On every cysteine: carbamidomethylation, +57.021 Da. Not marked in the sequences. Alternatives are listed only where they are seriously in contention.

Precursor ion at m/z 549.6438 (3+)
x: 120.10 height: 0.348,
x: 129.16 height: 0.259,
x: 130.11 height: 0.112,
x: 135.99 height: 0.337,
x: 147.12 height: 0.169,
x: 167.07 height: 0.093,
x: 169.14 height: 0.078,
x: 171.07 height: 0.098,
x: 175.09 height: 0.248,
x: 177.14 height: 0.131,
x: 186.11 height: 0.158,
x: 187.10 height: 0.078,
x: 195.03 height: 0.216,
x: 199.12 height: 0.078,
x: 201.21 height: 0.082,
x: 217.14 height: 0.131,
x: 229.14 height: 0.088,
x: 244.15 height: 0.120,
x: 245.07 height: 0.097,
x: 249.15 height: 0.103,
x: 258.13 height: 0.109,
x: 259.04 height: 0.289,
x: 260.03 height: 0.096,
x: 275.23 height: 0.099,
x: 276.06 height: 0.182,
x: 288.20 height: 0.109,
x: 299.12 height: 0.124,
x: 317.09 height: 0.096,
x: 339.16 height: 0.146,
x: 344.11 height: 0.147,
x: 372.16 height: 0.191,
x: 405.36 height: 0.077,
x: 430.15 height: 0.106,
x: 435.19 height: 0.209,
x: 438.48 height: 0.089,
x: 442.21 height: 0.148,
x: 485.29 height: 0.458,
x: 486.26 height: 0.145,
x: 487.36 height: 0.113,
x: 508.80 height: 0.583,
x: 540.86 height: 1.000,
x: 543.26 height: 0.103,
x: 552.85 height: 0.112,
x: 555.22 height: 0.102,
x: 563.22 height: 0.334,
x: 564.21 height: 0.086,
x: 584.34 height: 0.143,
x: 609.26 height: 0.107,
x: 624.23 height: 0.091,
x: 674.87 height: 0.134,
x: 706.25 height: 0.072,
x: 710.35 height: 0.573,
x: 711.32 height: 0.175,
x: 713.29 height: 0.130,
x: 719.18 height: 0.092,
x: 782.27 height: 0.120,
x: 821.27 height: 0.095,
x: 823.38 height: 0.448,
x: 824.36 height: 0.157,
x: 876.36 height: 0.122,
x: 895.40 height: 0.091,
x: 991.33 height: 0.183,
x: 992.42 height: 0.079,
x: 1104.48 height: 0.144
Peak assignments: 147.12: y1+; 275.23: y2+; 485.29: y4+; 584.34: y5+; 713.29: y6+; 876.36: y7+; 991.33: y8+; 1104.48: y9+; 552.85: y9++; 609.26: y10++; 674.87: y11++; 171.07: b2+; 299.12: b3+; 430.15: b4+; 543.26: b5+; 258.13: y2-NH3+; 135.99: imm. Y; 486.26: y4+ iso1; 992.42: y8+ iso1
ID: LGQMILDYEVPLKK
Reliability: 99%
Other candidates: none close
Modified residues: none
Elemental formula: C76H127N17O21S
Calculated monoisotopic mass: 1645.9113 Da
Error: -1.1 ppm
Share of listed intensity explained: 26%
Bond coverage: 11 of 13
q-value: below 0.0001
Protein: Membrane-associated protein Hem (Hem, P55162)
Order taken from the database: L1-G2, P11-L12

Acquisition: The study's record names Drosophila melanogaster and Homo sapiens. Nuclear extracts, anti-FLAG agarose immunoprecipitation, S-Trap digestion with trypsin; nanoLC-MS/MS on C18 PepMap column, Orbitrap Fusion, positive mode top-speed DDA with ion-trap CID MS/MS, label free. Sample conditions: strain: S2. Proteins were cut into peptides with trypsin. The mass spectrometer was Orbitrap Fusion. Low-resolution MS/MS; allow 0.5 m/z on fragment masses.